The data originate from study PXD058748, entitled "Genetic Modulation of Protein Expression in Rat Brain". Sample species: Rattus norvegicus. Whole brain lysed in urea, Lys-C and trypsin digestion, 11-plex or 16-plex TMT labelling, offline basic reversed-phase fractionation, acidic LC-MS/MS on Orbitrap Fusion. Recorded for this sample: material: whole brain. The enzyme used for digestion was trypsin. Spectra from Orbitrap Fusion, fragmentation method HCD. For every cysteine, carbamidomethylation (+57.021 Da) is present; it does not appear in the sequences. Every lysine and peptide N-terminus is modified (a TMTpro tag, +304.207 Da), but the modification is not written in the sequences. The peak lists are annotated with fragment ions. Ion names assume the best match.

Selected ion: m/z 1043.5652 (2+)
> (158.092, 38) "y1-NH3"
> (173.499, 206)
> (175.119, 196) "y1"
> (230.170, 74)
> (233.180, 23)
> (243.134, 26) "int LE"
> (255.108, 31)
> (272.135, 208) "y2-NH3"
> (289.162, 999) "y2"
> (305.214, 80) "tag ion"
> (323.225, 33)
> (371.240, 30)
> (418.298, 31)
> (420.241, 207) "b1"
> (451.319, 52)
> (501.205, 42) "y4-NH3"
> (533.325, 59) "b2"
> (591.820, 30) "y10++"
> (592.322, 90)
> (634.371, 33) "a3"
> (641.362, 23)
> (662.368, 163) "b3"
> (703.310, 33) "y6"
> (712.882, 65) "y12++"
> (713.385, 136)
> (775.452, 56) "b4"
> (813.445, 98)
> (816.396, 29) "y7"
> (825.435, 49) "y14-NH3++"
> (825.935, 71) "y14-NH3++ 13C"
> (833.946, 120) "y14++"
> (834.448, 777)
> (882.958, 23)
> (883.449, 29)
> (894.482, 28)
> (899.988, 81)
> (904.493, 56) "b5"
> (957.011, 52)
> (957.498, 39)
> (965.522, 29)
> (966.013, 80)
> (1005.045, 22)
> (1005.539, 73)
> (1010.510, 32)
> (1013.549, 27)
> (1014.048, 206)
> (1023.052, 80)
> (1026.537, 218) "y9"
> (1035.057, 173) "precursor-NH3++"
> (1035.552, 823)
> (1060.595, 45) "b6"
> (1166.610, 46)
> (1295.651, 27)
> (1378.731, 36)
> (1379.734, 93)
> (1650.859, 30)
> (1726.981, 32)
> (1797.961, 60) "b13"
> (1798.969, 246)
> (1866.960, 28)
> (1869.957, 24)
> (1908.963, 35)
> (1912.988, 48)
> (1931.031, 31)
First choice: DLEIERPILGQNDNR (firm, 99%)
PTMs: only the fixed ones
Formula: C82[13C]7H149N25[15N]2O30
Error: +0.9 ppm
Explained intensity: 44%
Cleavages seen: 10 of 14
Neutral mass: 2085.116 Da